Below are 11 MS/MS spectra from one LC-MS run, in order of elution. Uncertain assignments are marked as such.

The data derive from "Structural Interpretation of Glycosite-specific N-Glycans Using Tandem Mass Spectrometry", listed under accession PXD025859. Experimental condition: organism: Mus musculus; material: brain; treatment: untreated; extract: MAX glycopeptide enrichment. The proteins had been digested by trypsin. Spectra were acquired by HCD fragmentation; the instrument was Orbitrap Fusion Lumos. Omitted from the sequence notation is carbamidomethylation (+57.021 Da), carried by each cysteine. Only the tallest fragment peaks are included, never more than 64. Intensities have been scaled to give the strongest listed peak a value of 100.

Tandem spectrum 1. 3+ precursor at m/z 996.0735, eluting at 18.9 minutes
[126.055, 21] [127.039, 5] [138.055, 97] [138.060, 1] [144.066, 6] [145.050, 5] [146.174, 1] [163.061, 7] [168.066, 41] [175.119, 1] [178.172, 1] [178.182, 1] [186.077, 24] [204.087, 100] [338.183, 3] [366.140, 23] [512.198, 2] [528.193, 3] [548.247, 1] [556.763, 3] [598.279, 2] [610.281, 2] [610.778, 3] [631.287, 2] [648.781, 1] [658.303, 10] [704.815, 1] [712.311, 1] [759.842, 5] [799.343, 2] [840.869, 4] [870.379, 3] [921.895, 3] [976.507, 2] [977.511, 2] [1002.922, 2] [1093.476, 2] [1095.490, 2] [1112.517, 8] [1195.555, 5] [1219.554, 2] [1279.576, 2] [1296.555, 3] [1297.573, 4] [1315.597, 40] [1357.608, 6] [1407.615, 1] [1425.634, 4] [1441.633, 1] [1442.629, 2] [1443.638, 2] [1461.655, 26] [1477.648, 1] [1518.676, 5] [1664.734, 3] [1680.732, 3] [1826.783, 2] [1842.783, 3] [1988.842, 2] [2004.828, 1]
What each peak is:
175.119 y1 +R
338.183 y2 +Y
712.311 y5 +NME
799.343 y6 +S
870.379 y7 +A
138.055 HexNAc fragment
144.066 HexNAc fragment
168.066 HexNAc-2H2O
186.077 HexNAc-H2O
204.087 HexNAc
366.140 HexHexNAc
512.198 HexHexNAcFuc
528.193 Hex2HexNAc
556.763 Y0^2+
658.303 Y1^2+
759.842 Y2^2+
840.869 Y3^2+
921.895 Y4^2+
1002.922 Y5^2+
1112.517 Y0
1315.597 Y1
1461.655 Y1+Fuc
1518.676 Y2
1664.734 Y2+Fuc
1680.732 Y3
1842.783 Y4
2004.828 Y5
Peptide candidates:
1) KNASNMEYR plus an N-glycan near 1874 Da; its composition is open - probable, 90%

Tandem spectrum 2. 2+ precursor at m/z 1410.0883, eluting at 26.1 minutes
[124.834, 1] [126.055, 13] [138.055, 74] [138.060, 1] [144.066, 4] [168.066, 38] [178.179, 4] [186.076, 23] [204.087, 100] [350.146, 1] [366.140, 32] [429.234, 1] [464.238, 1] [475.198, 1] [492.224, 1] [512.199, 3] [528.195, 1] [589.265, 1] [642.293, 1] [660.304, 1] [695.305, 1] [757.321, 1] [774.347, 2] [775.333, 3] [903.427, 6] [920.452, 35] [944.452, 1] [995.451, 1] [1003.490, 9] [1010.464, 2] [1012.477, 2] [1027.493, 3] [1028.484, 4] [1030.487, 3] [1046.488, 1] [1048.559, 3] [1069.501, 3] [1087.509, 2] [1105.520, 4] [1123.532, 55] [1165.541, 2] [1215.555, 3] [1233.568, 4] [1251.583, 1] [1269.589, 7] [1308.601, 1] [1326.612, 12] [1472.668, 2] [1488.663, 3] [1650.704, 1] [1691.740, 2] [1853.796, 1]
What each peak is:
492.224 y4
429.234 b4
589.265 b5 +C
660.304 b6 +A
774.347 b7 +N
475.198 y4-NH3
642.293 b6-H2O
757.321 b7-NH3
138.055 HexNAc fragment
144.066 HexNAc fragment
168.066 HexNAc-2H2O
186.076 HexNAc-H2O
204.087 HexNAc
366.140 HexHexNAc
512.199 HexHexNAcFuc
528.195 Hex2HexNAc
920.452 Y0
1123.532 Y1
1269.589 Y1+Fuc
1326.612 Y2
1472.668 Y2+Fuc
1488.663 Y3
1650.704 Y4
Peptide candidates:
1) LSVECANK with an N-glycan of about 1899 Da, composition not settled - probable, 90%

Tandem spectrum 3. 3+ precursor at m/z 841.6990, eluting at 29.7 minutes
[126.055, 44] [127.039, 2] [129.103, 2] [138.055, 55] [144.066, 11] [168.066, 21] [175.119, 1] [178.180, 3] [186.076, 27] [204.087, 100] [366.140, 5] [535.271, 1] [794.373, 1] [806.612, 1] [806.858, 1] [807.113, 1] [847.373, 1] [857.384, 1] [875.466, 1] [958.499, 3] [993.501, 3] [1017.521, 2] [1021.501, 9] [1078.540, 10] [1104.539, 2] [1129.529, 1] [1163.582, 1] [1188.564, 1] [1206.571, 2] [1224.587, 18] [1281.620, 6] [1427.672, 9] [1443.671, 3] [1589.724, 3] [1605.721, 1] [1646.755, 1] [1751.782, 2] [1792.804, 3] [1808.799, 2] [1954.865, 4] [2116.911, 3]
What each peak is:
535.271 y5
794.373 y7 +CV
129.103 y1-H2O
857.384 b8-H2O
138.055 HexNAc fragment
144.066 HexNAc fragment
168.066 HexNAc-2H2O
186.076 HexNAc-H2O
204.087 HexNAc
366.140 HexHexNAc
1021.501 Y0
1224.587 Y1
1427.672 Y2
1589.724 Y3
1751.782 Y4
Peptide candidates:
1) NICVATSEK plus an N-glycan near 1502 Da; its composition is open - probable, 90%

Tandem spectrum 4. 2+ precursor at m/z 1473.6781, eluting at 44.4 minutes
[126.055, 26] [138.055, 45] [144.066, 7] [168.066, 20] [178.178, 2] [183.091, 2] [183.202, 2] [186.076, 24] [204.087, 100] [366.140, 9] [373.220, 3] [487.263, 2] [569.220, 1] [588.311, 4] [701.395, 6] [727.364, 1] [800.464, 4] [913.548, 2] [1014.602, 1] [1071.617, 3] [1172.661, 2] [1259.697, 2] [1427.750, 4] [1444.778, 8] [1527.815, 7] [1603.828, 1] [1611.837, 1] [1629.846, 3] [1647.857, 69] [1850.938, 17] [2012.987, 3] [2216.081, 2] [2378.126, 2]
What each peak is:
373.220 y3 +PTR
487.263 y4 +N
588.311 y5 +T
701.395 y6 +I
800.464 y7 +V
913.548 y8 +L
1014.602 y9 +T
1071.617 y10 +G
1172.661 y11 +T
1259.697 y12 +S
727.364 b8-NH3
138.055 HexNAc fragment
144.066 HexNAc fragment
168.066 HexNAc-2H2O
186.076 HexNAc-H2O
204.087 HexNAc
366.140 HexHexNAc
1444.778 Y0
1647.857 Y1
1850.938 Y2
2012.987 Y3
Peptide candidates:
1) AN(HexNAc5Hex3)STGTLVITNPTR - probable, 90%
Chemical formula: C118H200N24O62; Monoisotopic mass: 2945.3235 Da; Matched intensity: 86%; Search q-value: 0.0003

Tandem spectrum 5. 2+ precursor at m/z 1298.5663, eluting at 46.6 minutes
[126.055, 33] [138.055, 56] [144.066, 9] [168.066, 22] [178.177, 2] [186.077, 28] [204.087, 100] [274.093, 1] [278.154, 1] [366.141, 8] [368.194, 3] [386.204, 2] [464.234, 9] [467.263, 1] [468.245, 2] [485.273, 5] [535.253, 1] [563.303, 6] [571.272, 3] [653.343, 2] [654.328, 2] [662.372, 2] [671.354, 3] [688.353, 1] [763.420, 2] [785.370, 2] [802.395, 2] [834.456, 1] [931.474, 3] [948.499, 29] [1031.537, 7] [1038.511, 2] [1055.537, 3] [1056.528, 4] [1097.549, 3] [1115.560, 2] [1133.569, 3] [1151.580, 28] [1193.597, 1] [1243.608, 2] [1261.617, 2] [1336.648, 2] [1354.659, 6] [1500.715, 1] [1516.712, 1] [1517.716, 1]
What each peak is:
278.154 y2 +MK
464.234 y3 +W
563.303 y4 +V
662.372 y5 +V
763.420 y6 +T
834.456 y7 +A
386.204 b4
485.273 b5 +V
671.354 b6 +W
802.395 b7 +M
368.194 b4-H2O
467.263 b5-H2O
468.245 b5-NH3
653.343 b6-H2O
654.328 b6-NH3
785.370 b7-NH3
138.055 HexNAc fragment
144.066 HexNAc fragment
168.066 HexNAc-2H2O
186.077 HexNAc-H2O
204.087 HexNAc
366.141 HexHexNAc
948.499 Y0
1151.580 Y1
1354.659 Y2
1500.715 Y2+Fuc
1516.712 Y3
1517.716 Y3 13C
Peptide candidates:
1) N(HexNAc5Hex3Fuc1)ATVVWMK - probable, 90%
Chemical formula: C107H174N16O55S; Monoisotopic mass: 2595.1031 Da; Matched intensity: 82%; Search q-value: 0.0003

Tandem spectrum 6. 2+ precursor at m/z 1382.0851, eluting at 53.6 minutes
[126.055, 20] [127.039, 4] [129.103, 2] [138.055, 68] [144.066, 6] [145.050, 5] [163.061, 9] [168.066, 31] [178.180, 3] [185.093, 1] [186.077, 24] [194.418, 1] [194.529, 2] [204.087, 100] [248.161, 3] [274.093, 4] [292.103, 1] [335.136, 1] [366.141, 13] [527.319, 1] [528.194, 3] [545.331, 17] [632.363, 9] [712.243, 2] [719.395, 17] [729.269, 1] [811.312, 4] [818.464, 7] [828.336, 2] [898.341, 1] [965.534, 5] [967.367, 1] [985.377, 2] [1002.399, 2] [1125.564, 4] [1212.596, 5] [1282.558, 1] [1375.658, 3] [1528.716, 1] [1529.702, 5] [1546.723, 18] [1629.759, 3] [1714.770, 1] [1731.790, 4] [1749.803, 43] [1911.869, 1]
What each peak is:
248.161 y2 +TK
545.331 y5 +PSI
632.363 y6 +S
719.395 y7 +S
818.464 y8 +V
965.534 y9 +F
1125.564 y10 +C
1212.596 y11 +S
1375.658 y12 +Y
335.136 b3 +GNY
729.269 b6 +SCF
828.336 b7 +V
1002.399 b9 +SS
129.103 y1-H2O
527.319 y5-H2O
712.243 b6-NH3
811.312 b7-NH3
898.341 b8-NH3
985.377 b9-NH3
138.055 HexNAc fragment
144.066 HexNAc fragment
168.066 HexNAc-2H2O
186.077 HexNAc-H2O
204.087 HexNAc
366.141 HexHexNAc
528.194 Hex2HexNAc
1546.723 Y0
1749.803 Y1
185.093 internal SP
Peptide candidates:
1) GNYSCFVSSPSITK, glycosylated (about 1216 Da of glycan, composition uncertain) - probable, 90%

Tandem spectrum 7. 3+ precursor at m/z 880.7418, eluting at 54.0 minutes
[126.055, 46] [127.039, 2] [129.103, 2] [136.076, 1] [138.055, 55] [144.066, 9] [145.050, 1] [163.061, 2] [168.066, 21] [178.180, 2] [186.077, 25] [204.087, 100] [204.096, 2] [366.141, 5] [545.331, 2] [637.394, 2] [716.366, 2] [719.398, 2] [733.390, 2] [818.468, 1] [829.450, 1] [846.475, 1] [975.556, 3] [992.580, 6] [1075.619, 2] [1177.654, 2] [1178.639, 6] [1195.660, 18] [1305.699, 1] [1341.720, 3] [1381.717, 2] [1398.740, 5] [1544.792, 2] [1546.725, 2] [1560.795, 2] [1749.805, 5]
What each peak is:
637.394 y5
733.390 b6
846.475 b7 +L
129.103 y1-H2O
716.366 b6-NH3
829.450 b7-NH3
138.055 HexNAc fragment
144.066 HexNAc fragment
168.066 HexNAc-2H2O
186.077 HexNAc-H2O
204.087 HexNAc
366.141 HexHexNAc
992.580 Y0
1195.660 Y1
1341.720 Y1+Fuc
1398.740 Y2
1544.792 Y2+Fuc
1560.795 Y3
136.076 Y immonium
Peptide candidates:
1) QNITYLLK, glycosylated (about 1648 Da of glycan, composition uncertain) - probable, 90%

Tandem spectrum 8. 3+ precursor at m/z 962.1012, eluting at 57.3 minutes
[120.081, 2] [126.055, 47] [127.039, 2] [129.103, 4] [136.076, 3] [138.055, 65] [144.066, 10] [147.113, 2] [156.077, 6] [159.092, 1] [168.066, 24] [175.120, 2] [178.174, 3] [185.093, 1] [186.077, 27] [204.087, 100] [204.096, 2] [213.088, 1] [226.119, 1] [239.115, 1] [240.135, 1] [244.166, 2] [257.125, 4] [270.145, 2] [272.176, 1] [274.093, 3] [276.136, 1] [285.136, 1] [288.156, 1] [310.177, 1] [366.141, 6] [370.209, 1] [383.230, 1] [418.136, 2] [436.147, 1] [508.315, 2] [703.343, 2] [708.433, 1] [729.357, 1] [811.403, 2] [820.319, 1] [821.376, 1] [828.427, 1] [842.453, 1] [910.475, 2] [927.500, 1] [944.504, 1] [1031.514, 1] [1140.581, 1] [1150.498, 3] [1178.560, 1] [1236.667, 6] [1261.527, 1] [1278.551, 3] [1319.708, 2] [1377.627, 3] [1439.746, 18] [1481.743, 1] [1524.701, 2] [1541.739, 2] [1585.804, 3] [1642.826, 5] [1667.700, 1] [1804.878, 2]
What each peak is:
147.113 y1 +K
310.177 y2 +Y
508.315 y4 +VV
708.433 y6 +TV
729.357 b6
828.427 b7 +V
927.500 b8 +V
129.103 y1-H2O
811.403 b7-NH3
910.475 b8-NH3
272.176 a2
138.055 HexNAc fragment
144.066 HexNAc fragment
168.066 HexNAc-2H2O
186.077 HexNAc-H2O
204.087 HexNAc
366.141 HexHexNAc
1236.667 Y0
1439.746 Y1
1585.804 Y1+Fuc
1642.826 Y2
1804.878 Y3
136.076 Y immonium
159.092 W immonium
Peptide candidates:
1) WIN(HexNAc5Hex3Fuc1)DTVVVYK - probable, 90%
Chemical formula: C123H194N18O60; Monoisotopic mass: 2883.2683 Da; Matched intensity: 71%; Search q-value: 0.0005

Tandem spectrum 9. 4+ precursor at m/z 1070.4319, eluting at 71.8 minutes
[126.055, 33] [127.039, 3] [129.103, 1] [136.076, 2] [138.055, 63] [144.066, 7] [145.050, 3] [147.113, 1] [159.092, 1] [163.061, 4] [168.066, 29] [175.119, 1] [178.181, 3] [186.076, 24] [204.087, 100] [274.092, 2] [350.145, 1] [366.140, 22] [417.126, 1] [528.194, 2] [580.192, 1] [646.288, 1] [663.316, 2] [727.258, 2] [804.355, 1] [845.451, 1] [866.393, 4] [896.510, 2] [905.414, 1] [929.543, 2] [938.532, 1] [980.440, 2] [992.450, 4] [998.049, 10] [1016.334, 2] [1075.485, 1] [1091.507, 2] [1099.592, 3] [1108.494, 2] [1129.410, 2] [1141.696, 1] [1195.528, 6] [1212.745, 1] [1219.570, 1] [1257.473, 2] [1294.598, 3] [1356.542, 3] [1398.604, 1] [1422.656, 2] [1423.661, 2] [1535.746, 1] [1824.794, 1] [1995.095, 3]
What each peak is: no ion series assigned
Peptide candidates: unidentified

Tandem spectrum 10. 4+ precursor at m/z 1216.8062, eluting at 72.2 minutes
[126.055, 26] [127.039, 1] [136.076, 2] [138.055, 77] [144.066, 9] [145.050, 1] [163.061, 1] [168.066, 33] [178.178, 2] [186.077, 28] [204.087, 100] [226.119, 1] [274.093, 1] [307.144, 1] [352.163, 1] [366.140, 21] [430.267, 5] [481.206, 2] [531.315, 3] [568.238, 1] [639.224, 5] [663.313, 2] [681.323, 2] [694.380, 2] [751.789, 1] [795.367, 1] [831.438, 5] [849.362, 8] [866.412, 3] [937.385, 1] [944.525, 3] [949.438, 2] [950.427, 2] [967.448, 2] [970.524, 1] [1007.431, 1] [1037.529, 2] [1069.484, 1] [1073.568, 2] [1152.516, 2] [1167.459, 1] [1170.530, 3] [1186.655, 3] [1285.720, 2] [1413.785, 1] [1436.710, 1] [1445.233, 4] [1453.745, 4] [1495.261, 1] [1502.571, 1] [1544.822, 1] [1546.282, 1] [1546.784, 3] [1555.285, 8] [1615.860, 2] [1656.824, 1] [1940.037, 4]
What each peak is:
430.267 y4
531.315 y5 +T
694.380 y6 +Y
831.438 y7 +H
944.525 y8 +I
1073.568 y9 +E
1186.655 y10 +L
1285.720 y11 +V
1413.785 y12 +Q
1544.822 y13 +M
1615.860 y14 +A
1940.037 y17 +PQV
970.524 y17^2+
352.163 b3 +VDH
481.206 b4 +E
568.238 b5 +S
681.323 b6 +L
795.367 b7 +N
866.412 b8 +A
967.448 b9 +T
663.313 b6-H2O
949.438 b9-H2O
950.427 b9-NH3
138.055 HexNAc fragment
144.066 HexNAc fragment
168.066 HexNAc-2H2O
186.077 HexNAc-H2O
204.087 HexNAc
366.140 HexHexNAc
1453.745 Y0^2+
1555.285 Y1^2+
1656.824 Y2^2+
226.119 internal PQ
136.076 Y immonium
Peptide candidates:
1) VDHESLNATPQVAMQVLEIHYTPSVK with an N-glycan of about 1956 Da, composition not settled, taking the precursor as the M+2 isotope peak - probable, 90%

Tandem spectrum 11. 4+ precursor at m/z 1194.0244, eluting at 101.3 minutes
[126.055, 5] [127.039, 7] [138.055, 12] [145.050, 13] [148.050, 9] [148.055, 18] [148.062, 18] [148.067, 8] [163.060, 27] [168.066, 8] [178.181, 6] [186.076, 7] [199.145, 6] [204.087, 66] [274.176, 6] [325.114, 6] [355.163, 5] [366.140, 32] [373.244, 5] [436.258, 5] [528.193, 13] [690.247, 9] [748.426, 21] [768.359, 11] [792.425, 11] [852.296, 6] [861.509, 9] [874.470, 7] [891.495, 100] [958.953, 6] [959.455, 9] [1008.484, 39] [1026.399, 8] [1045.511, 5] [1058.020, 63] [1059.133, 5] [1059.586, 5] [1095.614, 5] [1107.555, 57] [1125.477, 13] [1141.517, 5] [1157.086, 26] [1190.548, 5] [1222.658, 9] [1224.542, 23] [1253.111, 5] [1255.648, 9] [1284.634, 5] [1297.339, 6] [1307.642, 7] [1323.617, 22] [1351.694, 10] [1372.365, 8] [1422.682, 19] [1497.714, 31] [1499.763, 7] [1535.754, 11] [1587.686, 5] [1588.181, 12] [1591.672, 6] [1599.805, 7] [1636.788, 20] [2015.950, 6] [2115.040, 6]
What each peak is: no ion series assigned
Peptide candidates: no confident match